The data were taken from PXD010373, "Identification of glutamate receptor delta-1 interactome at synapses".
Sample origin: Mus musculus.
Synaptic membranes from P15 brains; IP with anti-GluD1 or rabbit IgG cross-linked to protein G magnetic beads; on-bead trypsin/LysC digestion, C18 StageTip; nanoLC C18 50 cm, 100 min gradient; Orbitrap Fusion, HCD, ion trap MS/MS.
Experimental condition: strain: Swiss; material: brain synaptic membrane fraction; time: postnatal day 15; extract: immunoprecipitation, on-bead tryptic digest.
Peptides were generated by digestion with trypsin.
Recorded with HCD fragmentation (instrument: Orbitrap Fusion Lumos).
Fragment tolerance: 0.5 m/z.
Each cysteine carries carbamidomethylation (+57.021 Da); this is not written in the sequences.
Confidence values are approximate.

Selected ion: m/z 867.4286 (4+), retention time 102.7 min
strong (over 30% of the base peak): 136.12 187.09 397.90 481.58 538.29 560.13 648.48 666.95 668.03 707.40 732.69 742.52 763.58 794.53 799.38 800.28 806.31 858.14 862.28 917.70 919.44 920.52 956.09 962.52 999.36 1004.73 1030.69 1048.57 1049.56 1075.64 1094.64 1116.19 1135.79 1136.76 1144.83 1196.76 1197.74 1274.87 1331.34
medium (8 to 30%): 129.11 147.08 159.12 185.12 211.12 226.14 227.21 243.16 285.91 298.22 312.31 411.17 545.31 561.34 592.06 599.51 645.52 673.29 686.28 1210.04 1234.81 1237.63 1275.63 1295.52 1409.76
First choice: SREEAILYLYGLPEHDGENTMELVDNFLAK
Est. probability: 0.90
Calculated monoisotopic mass: 3465.6762 Da
Intensity explained: 48%
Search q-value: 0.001
Protein: Unc-13 homolog B (Unc13b, A0A140LHX5)
Precursor neutral mass: 3465.685 Da
Stretches of unproven order: S1-E3, E4-I6, Y10-G11, L12-T20, D25-A29
Peak labels:
1144.83	b20 2+
1048.57	y9
136.12	immonium Y
806.31	y7
707.40	y6
919.44	y8
763.58	b20 3+
962.52	b8
799.38	b7
1274.87	b22 2+
1049.56	y9 13C
1075.64	b9
920.52	y8 13C
1196.76	y21 2+
648.48	b11 2+
538.29	b9 2+
1331.34	b23 2+
187.09	b3 2+
686.28	b6
129.11	y1-H2O
1210.04	b21 2+
1295.52	b11
227.21	b2-NH3
545.31	a5
147.08	y1
226.14	b2-H2O